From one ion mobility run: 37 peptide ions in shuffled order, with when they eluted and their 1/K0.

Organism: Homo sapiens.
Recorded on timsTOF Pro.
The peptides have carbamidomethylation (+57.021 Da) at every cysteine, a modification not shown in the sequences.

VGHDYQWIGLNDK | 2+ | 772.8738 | 48.7 min | 1.040
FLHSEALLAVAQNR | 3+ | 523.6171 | 56.8 min | 0.847
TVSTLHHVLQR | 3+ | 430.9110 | 23.6 min | 0.780
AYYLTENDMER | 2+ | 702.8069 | 44.6 min | 0.995
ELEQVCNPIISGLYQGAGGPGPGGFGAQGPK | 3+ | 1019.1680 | 84.5 min | 1.056
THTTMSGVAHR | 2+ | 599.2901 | 1.2 min | 0.909
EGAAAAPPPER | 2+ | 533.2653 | 18.6 min | 0.838
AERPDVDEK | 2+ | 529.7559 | 10.5 min | 0.860
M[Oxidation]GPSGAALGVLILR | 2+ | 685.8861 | 74.1 min | 0.970
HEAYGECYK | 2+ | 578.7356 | 14.6 min | 0.879
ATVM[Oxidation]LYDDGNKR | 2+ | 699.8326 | 26.7 min | 0.987
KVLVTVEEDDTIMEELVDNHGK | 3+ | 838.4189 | 73.6 min | 1.040
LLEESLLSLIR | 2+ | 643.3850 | 93.7 min | 0.945
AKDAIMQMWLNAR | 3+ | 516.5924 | 65.6 min | 0.807
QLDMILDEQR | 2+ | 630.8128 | 54.7 min | 0.946
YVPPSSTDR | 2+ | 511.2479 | 20.1 min | 0.832
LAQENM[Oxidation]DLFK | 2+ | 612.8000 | 40.5 min | 0.933
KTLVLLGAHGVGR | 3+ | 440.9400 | 35.9 min | 0.807
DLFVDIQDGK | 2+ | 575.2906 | 62.6 min | 0.902
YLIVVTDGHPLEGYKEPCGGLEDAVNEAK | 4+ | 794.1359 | 68.2 min | 0.972
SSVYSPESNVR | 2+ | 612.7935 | 28.9 min | 0.931
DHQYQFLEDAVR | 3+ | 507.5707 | 54.6 min | 0.780
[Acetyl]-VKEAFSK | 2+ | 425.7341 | 38.7 min | 0.758
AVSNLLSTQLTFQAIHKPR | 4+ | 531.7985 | 62.0 min | 0.825
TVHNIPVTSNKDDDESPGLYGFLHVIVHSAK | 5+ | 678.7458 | 71.2 min | 0.937
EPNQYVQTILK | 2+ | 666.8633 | 54.4 min | 0.967
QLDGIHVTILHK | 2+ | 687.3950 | 45.4 min | 0.990
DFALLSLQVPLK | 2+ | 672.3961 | 96.1 min | 0.960
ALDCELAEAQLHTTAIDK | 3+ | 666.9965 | 55.5 min | 0.936
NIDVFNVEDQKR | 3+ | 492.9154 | 46.3 min | 0.809
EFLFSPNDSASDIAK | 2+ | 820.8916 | 66.0 min | 1.081
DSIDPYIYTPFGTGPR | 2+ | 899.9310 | 81.0 min | 1.092
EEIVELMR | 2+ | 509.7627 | 53.5 min | 0.865
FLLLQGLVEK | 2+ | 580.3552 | 81.3 min | 0.899
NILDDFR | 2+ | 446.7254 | 58.9 min | 0.806
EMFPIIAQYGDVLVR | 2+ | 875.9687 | 96.3 min | 1.107
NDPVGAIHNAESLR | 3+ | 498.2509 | 41.9 min | 0.800